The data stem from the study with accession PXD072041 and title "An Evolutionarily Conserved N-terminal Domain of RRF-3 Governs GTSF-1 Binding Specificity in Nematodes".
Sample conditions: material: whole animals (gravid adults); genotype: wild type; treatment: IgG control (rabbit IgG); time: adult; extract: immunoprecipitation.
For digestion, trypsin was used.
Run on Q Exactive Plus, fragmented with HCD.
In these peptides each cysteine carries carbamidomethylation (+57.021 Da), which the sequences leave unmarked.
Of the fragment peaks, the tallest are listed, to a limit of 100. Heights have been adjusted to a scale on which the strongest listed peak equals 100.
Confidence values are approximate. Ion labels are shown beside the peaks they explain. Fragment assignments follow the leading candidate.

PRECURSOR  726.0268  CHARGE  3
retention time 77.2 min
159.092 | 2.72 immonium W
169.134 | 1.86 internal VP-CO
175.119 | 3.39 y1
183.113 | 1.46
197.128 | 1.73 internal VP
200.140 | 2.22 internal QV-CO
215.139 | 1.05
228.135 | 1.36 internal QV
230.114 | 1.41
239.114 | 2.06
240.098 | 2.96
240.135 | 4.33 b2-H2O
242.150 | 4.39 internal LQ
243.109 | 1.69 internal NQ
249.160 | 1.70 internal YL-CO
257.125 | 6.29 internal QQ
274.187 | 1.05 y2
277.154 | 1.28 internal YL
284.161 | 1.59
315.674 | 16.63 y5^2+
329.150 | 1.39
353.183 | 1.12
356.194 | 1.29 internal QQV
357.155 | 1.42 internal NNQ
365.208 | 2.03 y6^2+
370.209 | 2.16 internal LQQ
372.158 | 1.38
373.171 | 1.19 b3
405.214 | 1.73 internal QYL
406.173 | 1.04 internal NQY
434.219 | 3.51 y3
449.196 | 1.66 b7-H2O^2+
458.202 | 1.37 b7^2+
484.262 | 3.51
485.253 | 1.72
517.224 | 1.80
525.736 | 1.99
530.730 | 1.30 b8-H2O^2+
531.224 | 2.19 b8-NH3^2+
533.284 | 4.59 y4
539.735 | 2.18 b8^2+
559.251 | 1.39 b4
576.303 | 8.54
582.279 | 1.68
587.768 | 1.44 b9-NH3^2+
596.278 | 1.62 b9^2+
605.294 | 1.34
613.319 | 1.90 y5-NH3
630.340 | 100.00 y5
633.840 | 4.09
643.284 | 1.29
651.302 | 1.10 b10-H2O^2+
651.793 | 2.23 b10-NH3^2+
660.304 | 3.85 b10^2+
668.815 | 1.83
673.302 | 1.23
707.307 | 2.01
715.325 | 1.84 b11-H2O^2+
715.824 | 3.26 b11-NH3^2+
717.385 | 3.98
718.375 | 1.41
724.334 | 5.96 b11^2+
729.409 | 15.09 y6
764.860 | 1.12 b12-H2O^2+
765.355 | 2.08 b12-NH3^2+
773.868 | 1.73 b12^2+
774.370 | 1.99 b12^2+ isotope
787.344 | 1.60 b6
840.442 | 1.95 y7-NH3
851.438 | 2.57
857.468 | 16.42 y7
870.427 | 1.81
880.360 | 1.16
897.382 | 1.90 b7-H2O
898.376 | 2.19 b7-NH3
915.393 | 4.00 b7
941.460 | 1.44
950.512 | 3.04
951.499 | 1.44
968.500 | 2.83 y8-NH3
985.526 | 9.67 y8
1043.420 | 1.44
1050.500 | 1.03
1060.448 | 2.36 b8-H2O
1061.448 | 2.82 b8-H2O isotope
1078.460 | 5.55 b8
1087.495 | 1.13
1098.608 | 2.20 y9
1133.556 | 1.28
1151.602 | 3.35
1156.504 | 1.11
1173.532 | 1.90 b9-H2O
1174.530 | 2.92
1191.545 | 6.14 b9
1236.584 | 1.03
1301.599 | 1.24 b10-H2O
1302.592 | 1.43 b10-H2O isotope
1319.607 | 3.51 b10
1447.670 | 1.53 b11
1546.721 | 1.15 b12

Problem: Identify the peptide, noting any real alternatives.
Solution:
1. EKDWNNQYLQQVPVCVR, 99%